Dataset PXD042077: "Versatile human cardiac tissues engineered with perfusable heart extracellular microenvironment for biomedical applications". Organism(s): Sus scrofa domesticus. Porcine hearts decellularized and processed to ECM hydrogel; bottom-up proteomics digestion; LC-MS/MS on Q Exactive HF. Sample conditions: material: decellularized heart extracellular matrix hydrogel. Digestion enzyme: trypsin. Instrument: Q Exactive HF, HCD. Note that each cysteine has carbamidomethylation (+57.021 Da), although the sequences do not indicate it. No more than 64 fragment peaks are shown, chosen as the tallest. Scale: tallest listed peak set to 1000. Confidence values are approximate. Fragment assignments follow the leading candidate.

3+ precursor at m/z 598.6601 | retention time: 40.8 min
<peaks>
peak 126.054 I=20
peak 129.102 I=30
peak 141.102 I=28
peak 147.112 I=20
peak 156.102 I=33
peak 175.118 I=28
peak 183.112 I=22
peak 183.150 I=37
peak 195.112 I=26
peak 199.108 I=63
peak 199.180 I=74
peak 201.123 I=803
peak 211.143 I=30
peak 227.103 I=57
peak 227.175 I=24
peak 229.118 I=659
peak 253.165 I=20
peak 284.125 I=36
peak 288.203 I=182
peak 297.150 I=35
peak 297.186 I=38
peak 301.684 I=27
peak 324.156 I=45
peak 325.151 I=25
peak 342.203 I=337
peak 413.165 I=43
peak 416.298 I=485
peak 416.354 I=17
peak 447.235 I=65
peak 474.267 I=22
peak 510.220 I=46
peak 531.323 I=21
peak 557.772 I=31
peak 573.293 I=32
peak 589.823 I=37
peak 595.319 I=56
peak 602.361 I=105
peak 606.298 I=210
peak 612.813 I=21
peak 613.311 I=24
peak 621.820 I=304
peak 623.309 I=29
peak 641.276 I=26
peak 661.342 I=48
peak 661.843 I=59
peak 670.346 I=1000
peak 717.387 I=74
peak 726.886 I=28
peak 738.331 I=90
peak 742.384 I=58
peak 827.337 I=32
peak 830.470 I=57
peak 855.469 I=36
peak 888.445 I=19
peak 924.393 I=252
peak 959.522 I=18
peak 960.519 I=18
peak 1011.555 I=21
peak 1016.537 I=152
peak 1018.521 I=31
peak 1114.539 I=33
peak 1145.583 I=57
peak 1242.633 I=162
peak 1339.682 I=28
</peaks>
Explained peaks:
147.112,y1
416.298,y3
531.323,y4
602.361,y5
301.684,y5++
717.387,y6
830.470,y7
959.522,y8
1016.537,y9
1145.583,y10
573.293,y10++
1242.633,y11
621.820,y11++
1339.682,y12
670.346,y12++
726.886,y13++
229.118,b2
342.203,b3
129.102,y1-H2O
612.813,y11-H2O++
613.311,y11-NH3++
661.342,y12-H2O++
201.123,a2
183.150,int(IP-CO)
195.112,int(PP)
199.108,int(PE-CO)
199.180,int(IL-CO)
211.143,int(IP)
227.103,int(PE)
227.175,int(IL)
284.125,int(PEG)
324.156,int(PPE)
413.165,int(PEGE)
510.220,int(PPEGE)
641.276,int(PEGELD)
661.843,y12-H2O++ iso1
960.519,y8 iso1
Candidate sequences:
1. DILIPPEGELDADLRK (prob. 0.99)
Precursor mass error: +0.8 ppm | Backbone bonds with an ion: 13 of 15 | Observed mass: 1792.958 Da | Order taken from the database: D1-I2, L14-R15